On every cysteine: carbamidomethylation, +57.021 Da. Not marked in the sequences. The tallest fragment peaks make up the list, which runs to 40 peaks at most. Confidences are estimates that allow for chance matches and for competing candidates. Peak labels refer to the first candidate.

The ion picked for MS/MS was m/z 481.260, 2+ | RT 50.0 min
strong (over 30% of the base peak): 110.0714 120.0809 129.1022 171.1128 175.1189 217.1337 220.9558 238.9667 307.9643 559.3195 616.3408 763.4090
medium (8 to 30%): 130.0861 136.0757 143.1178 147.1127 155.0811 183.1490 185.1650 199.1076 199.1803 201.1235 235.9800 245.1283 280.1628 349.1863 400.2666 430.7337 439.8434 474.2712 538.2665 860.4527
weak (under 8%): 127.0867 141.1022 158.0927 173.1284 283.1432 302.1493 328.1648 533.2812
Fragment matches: y1 at 175.12 | y3 at 349.19 | y5 at 559.32 | y5++ at 280.16 | y6 at 616.34 | y7 at 763.41 | y8++ at 430.73 | b2 at 199.11 | y1-NH3 at 158.09 | b3-H2O at 328.16 | a2 at 171.11 | internal GP-CO at 127.09 | internal GP at 155.08 | internal LS-CO at 173.13 | internal LS at 201.12 | internal PF-CO at 217.13 | internal PF at 245.13 | internal PFG at 302.15 | imm. F at 120.08
Putative peptide: TPFGPLSSR
Match confidence: 99%
Lower-ranked matches: none
Calculated mass: 960.5029 Da; Explained intensity: 58%; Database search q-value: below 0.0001; Source protein: Forkhead box protein K1 (FOXK1, P85037); Residues: 407-415; Protein's organism: Homo sapiens; Measured neutral mass: 960.505 Da

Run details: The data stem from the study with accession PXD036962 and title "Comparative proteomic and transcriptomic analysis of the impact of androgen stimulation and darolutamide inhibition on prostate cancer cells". Sample organism: Homo sapiens. Androgen-sensitive VCaP prostate cancer cells were stimulated with the synthetic androgen R1881 and treated with the AR antagonist darolutamide, and profiled by label-free proteomics at two time points. The study compares protein responses with transcript responses to androgen stimulation and AR inhibition. Protease: trypsin. Tandem mass spectra were obtained on Q Exactive Plus by means of HCD fragmentation.